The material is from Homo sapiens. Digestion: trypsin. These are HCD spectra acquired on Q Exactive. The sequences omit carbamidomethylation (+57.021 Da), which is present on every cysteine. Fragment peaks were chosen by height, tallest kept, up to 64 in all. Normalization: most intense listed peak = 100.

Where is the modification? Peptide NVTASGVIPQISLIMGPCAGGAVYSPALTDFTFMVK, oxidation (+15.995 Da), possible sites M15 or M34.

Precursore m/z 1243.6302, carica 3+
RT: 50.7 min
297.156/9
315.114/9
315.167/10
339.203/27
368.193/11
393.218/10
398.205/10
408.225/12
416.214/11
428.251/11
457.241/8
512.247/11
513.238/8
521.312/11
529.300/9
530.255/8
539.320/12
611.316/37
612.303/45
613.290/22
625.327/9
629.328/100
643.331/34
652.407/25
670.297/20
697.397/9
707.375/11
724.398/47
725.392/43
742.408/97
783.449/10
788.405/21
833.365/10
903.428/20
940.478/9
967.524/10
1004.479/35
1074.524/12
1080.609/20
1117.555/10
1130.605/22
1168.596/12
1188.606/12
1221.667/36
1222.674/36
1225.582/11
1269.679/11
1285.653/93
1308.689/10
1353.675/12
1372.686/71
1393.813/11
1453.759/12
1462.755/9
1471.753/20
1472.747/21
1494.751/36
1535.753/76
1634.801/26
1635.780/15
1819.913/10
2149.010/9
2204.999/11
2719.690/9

Supporting ion data: y8 at 1004.479, y11 at 1285.653 and y13 at 1535.753. Fit: M34, not M15. It is on M34, making the peptide NVTASGVIPQISLIMGPCAGGAVYSPALTDFTFM[Oxidation]VK.

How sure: confident, 99%
Labelled peaks: 297.156 is b3-H2O, 315.114 is internal GPC, 315.167 is b3, 339.203 is internal IPQ, 368.193 is b4-H2O, 393.218 is y3, 512.247 is b6-H2O, 513.238 is b6-NH3, 530.255 is b6, 539.320 is internal PQISL, 611.316 is b7-H2O, 612.303 is b7-NH3, 629.328 is b7, 643.331 is y11++, 652.407 is internal PQISLI, 724.398 is b8-H2O, 725.392 is b8-NH3, 742.408 is b8, 788.405 is y6, 903.428 is y7, 940.478 is y8-CH4SO, 967.524 is b10, 1004.479 is y8, 1074.524 is y20++, 1080.609 is b11, 1117.555 is y9, 1188.606 is y10, 1285.653 is y11, 1308.689 is y12-CH4SO, 1372.686 is y12, 1393.813 is b14, 1471.753 is y13-CH4SO, 1472.747 is y13-CH4SO iso1, 1535.753 is y13, 1634.801 is y14, 1819.913 is y17